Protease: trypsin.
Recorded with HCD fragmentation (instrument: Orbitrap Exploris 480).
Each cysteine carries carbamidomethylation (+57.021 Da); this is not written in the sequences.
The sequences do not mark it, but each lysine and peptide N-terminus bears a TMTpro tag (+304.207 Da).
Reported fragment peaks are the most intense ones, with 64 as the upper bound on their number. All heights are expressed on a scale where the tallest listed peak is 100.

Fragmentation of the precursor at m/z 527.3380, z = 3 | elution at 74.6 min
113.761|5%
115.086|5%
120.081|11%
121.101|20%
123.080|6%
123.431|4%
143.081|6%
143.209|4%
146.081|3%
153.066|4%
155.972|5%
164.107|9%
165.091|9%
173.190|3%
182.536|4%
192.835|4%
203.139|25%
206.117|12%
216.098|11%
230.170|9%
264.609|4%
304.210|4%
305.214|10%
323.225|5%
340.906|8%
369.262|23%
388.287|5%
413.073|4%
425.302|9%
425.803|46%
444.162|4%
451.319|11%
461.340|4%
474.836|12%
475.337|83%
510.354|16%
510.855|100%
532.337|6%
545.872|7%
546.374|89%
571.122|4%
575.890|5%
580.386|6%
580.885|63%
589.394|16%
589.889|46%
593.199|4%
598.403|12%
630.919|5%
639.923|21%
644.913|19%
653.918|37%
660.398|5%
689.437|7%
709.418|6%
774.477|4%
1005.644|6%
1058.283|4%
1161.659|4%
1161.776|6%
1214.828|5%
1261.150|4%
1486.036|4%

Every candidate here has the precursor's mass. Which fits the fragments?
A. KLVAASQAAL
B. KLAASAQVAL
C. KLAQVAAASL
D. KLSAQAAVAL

Best fit: A
Compare the matched b and y ions: 9 for A, 4 for B, 2 for C and 4 for D.

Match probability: 0.99
Fragment annotation: b4 2+ (510.855) | b5 2+ (546.374) | b3 2+ (475.337) | b6-H2O 2+ (580.885) | b2 2+ (425.803) | b6 2+ (589.889) | b7 2+ (653.918) | y2 (203.139) | b1 2+ (369.262) | b7-H2O 2+ (644.913) | int(SQ) (216.098) | intact tag (305.214) | b8 2+ (689.437) | int(AA) (143.081) | int(AA-CO) (115.086)